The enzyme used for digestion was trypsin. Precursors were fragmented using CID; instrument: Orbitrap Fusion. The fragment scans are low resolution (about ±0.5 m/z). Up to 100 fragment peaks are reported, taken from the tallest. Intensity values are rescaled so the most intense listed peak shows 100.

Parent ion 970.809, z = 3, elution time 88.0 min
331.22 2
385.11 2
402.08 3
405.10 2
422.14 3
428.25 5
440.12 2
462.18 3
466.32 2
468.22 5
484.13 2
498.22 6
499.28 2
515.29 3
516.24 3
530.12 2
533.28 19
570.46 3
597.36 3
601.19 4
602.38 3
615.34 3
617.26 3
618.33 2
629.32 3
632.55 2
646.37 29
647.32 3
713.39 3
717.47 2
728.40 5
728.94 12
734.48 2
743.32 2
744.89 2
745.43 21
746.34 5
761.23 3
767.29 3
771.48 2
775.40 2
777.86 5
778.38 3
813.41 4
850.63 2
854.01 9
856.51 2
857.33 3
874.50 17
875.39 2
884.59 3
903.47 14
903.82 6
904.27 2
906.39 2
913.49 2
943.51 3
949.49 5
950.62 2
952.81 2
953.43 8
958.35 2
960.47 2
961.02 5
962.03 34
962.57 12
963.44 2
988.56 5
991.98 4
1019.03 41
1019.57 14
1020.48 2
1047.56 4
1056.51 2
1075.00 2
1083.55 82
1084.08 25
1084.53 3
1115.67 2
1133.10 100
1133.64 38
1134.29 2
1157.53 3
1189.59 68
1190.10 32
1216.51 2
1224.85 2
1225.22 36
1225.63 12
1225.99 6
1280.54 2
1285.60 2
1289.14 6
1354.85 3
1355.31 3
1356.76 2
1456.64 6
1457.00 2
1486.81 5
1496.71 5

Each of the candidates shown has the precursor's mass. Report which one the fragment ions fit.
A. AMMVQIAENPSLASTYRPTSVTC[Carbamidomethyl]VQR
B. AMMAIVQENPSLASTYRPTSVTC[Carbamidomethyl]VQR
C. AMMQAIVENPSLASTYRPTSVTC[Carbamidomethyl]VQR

Candidate C. Matched b and y ion counts: 19 for A, 21 for B and 25 for C.

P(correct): 99%
Interpreted peaks: [(462.18, "b4"), (533.28, "b5"), (629.32, "b6-NH3"), (646.37, "b6"), (647.32, "b6 isotope"), (728.40, "b7-NH3"), (745.43, "b7"), (746.34, "b7 isotope"), (813.41, "y14^2"), (854.01, "y23-H2O^3 or b16^2"), (874.50, "b8"), (875.39, "b8 isotope"), (903.47, "y24^3"), (913.49, "y16^2"), (962.03, "y17^2"), (988.56, "b9"), (1019.03, "y18^2"), (1047.56, "y9"), (1083.55, "y19^2"), (1133.10, "y20^2"), (1189.59, "y21^2"), (1225.22, "y22^2"), (1285.60, "b12"), (1354.85, "y24^2"), (1356.76, "b13")]